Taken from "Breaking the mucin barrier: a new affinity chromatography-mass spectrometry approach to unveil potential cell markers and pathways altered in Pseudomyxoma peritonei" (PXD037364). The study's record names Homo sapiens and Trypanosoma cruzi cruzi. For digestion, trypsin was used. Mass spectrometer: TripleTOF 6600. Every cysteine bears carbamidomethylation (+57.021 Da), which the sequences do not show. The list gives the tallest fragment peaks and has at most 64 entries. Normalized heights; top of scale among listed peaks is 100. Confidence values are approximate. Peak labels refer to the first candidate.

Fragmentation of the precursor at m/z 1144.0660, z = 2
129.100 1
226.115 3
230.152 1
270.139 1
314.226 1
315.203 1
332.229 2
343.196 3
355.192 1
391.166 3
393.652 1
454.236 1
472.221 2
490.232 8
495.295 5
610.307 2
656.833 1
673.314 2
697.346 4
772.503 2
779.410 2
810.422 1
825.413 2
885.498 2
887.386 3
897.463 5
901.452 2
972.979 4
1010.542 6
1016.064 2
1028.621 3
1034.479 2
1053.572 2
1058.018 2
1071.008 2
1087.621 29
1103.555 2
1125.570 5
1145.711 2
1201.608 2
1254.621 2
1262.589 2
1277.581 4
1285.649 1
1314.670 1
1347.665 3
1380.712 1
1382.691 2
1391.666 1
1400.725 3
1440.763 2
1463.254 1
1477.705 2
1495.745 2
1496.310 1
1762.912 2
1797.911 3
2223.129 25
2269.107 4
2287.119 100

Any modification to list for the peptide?
Yes. Present: oxidation on M5.

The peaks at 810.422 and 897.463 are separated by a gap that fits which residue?
With a residue mass of 87.032, serine (S) matches the gap of 87.041.

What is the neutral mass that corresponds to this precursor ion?
Take the m/z, subtract 1.00728, multiply what remains by 2, and you get 2286.117 Da.

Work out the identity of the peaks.
332.229 (y3); 495.295 (y4); 610.307 (y5); 697.346 (y6); 810.422 (y7); 897.463 (y8); 1010.542 (y9); 1125.570 (y10); 1400.725 (y12); 1797.911 (y16); 972.979 (y17++); 1058.018 (y19++); 343.196 (b4); 490.232 (b5); 887.386 (b9); 1034.479 (b10); 1277.581 (b12); 1477.705 (b14); 1071.008 (b20++); 129.100 (y1-H2O); 315.203 (y3-NH3); 226.115 (b3-H2O); 472.221 (b5-H2O); 2287.119 (precursor)

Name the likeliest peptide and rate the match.
ATAVM[Oxidation]PDGQFKDISLSDYKGK
Assignment confidence: 99%
Runners-up: nothing close

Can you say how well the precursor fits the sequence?
Taking 1144.0674 as the calculated m/z, the error equals -1.2 ppm.